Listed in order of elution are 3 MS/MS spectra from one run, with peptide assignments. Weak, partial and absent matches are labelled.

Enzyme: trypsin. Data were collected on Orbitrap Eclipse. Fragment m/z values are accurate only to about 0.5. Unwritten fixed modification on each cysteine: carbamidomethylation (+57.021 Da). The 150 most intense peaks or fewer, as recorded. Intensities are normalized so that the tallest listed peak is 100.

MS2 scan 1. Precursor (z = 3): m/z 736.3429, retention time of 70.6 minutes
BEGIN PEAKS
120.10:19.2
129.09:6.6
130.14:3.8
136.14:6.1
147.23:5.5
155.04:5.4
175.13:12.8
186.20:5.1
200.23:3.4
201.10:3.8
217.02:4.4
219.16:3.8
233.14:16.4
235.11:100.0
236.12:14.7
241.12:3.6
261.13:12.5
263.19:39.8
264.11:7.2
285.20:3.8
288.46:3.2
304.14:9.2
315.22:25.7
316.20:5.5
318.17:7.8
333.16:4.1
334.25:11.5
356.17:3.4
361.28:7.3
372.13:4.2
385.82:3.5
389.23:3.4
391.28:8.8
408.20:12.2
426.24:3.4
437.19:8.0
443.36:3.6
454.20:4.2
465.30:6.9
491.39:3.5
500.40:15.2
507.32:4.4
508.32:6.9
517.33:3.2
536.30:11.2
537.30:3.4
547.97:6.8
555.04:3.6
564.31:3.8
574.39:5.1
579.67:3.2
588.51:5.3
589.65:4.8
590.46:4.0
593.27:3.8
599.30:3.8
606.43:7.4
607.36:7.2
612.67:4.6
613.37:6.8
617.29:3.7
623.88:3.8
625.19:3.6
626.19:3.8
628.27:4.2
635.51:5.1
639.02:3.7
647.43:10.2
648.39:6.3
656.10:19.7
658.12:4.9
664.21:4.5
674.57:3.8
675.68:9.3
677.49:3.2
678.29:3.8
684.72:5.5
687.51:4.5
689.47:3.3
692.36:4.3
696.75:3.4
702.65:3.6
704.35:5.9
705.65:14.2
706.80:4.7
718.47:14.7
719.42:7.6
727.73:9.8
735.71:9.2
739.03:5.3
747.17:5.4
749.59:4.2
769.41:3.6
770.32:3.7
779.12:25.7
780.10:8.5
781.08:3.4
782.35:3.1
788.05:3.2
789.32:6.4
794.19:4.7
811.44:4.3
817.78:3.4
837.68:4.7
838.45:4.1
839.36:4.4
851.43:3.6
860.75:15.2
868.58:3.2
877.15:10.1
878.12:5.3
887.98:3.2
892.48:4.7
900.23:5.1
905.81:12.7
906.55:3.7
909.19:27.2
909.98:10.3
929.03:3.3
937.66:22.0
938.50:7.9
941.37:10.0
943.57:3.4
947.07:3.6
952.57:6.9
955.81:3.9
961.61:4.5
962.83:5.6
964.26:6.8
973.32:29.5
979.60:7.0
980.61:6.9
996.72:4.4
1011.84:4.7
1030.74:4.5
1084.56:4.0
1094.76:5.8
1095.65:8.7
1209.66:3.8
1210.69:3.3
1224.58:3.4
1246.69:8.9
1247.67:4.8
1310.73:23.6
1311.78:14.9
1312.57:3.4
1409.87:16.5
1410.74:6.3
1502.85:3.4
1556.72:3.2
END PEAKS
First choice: DFAGPYFVSEDNM(ox)AFGKPAK (near certain, 99%)
Elemental formula: C101H143N23O31S
Share of listed intensity explained: 44%
Order taken from the database: D1-F2, S9-D11, N12-M13, P18-A19
Peak assignments: 120.10 immonium F; 136.14 immonium Y; 147.23 y1; 200.23 y2-H2O; 235.11 a2; 263.19 b2; 315.22 y3; 334.25 b3; 391.28 b4; 443.36 y4; 500.40 y5; 647.43 y6; 656.10 y12++; 705.65 y13++; 718.47 y7; 719.42 y7 M+1; 779.12 y14++; 860.75 y15++; 909.19 y16++; 937.66 y17++; 961.61 y9-H2O; 973.32 y18++; 979.60 y9; 1095.65 b10-H2O; 1310.73 y12; 1311.78 y12 M+1; 1409.87 y13; 1410.74 y13 M+1; 1556.72 y14

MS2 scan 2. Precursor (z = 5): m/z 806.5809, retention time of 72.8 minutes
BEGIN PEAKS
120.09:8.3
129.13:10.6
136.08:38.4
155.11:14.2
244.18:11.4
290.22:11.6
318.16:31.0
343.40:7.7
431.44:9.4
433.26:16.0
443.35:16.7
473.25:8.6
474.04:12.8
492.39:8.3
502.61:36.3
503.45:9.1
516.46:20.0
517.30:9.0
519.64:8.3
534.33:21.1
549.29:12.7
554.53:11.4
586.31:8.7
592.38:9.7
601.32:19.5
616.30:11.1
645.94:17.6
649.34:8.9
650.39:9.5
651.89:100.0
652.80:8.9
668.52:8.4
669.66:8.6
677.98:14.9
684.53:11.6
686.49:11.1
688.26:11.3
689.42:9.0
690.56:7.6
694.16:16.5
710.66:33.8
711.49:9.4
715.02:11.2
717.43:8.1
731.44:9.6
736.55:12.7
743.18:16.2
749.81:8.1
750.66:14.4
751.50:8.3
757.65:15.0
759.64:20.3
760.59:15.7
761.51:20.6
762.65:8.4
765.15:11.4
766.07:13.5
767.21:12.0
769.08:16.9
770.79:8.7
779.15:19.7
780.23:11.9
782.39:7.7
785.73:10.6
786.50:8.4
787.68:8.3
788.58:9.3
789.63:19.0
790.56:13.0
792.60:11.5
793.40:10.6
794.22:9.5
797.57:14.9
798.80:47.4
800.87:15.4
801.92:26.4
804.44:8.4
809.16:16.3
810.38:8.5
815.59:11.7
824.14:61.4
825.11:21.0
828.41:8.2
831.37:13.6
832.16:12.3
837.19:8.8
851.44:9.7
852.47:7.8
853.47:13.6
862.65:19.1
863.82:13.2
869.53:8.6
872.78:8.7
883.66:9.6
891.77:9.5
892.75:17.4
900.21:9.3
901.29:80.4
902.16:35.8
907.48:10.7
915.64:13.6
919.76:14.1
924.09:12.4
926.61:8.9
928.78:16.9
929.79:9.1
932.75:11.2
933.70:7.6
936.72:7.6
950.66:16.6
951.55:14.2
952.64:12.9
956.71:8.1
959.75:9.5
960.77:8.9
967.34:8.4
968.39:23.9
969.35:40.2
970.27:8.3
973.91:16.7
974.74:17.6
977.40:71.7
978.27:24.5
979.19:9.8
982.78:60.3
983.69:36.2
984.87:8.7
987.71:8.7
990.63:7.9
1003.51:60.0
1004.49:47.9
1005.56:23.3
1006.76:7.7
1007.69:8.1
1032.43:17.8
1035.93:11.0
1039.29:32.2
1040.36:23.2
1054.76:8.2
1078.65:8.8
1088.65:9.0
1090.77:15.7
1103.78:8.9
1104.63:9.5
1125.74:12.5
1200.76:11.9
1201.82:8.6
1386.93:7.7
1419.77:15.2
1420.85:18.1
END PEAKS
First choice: EFSHM(ox)LSRPVPGYEPGYIPGYDTPGYVPGYHGPGYR (very likely, 90%)
Elemental formula: C187H258N46O53S
Share of listed intensity explained: 29%
Order taken from the database: E1-G12, P15-G16, P19-Y21, D22-T23, P24-V27, P28-Y30, P33-R36
Peak assignments: 120.09 immonium F; 136.08 immonium Y; 492.39 y4; 502.61 b8++ or y9++; 549.29 y5; 651.89 y18+++; 677.98 b12++; 686.49 y6; 710.66 y13++; 759.64 b13++; 798.80 b21+++; 824.14 b14++; 901.29 b16++; 977.40 y18++; 982.78 b17++; 1003.51 y9; 1039.29 b18++; 1419.77 y13

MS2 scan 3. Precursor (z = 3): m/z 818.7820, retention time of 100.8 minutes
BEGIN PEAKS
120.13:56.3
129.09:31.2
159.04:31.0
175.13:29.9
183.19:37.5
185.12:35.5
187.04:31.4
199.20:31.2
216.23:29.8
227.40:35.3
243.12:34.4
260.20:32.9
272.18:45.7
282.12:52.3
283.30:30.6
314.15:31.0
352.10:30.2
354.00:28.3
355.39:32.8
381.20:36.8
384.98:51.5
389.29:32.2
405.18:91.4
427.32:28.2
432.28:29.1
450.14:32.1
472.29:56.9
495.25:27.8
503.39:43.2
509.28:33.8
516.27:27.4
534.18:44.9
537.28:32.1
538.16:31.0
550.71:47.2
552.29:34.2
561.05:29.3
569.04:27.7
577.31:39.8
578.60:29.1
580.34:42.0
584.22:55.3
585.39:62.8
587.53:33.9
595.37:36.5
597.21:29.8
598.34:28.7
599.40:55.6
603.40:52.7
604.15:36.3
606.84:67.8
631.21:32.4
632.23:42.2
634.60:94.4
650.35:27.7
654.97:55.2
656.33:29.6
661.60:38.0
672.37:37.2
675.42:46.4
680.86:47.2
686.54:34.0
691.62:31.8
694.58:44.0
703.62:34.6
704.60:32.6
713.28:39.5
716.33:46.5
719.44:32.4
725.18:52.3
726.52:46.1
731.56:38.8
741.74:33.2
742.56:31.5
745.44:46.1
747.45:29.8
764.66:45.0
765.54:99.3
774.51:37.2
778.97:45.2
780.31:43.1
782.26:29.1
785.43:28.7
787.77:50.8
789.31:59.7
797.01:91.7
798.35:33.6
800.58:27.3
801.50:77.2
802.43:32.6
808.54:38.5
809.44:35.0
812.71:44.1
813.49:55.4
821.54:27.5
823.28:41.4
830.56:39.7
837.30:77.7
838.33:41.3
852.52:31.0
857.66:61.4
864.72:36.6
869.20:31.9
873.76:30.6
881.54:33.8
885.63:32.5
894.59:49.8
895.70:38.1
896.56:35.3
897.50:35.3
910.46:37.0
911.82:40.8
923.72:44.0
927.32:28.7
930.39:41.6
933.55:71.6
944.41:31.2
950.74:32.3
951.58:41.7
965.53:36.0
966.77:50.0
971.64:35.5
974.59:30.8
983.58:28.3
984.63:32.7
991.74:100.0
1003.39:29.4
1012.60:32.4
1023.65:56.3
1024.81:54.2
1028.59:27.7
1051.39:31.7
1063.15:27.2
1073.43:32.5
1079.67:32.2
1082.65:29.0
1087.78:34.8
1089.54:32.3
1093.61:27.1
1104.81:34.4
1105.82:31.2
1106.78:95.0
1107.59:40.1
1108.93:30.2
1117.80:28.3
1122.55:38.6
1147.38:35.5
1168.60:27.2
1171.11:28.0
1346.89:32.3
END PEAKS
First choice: NMALFYGILTPMLNPLIYTLR (toss-up, 60%)
Peak assignments: 120.13 immonium F; 175.13 y1; 389.29 y3; 495.25 y8++; 552.29 y4; 577.31 b5; 716.33 y12++; 910.46 b8; 1023.65 b9; 1171.11 y20++